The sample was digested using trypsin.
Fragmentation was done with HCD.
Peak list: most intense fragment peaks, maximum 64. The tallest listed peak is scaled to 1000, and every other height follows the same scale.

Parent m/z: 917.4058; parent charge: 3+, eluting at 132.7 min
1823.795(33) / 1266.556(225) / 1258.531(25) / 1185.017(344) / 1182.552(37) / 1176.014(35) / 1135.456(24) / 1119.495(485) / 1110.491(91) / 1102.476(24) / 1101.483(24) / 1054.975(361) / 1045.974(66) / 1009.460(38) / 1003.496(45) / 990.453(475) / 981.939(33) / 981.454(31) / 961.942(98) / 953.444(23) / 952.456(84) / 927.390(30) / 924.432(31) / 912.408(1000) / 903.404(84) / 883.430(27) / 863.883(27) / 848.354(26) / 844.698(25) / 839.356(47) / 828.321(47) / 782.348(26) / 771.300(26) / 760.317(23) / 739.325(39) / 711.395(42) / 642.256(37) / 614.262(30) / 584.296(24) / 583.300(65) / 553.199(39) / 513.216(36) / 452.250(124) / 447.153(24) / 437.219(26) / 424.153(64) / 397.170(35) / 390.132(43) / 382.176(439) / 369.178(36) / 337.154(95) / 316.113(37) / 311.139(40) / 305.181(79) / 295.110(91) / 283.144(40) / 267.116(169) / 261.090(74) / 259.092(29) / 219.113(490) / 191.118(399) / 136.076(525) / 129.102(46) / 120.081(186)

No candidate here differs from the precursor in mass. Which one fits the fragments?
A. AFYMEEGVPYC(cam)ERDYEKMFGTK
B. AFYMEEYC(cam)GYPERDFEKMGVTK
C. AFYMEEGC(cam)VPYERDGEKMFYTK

The answer is A. Ion matches (b and y): 20 for A, 10 for B and 13 for C.

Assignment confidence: confident
Matched peaks: y14++ = 912.408, imm(Y) = 136.076, b2 = 219.113, y18++ = 1119.495, y16++ = 990.453, b3 = 382.176, a2 = 191.118, y17++ = 1054.975, y19++ = 1185.017, y20++ = 1266.556, imm(F) = 120.081, internal YM-CO = 267.116, y4 = 452.250, y15++ = 961.942, y18-H2O++ = 1110.491, internal YM = 295.110, y14-H2O++ = 903.404, y3 = 305.181, internal ME = 261.090, y17-H2O++ = 1045.974, internal YME = 424.153, b7 = 828.321, y1-H2O = 129.102, y8 = 1003.496, internal MEE = 390.132, internal FY = 311.139, y5-H2O++ = 283.144, internal YMEE = 553.199, internal EEG = 316.113, b5 = 642.256, b4 = 513.216, y19-H2O++ = 1176.014, y14 = 1823.795, y16-NH3++ = 981.939, y16-H2O++ = 981.454, a5 = 614.262, b8 = 927.390, internal EE = 259.092, y13++ = 863.883, b6 = 771.300, y12++ = 782.348, y20+++ = 844.698, y9-NH3 = 1101.483, internal MEEG = 447.153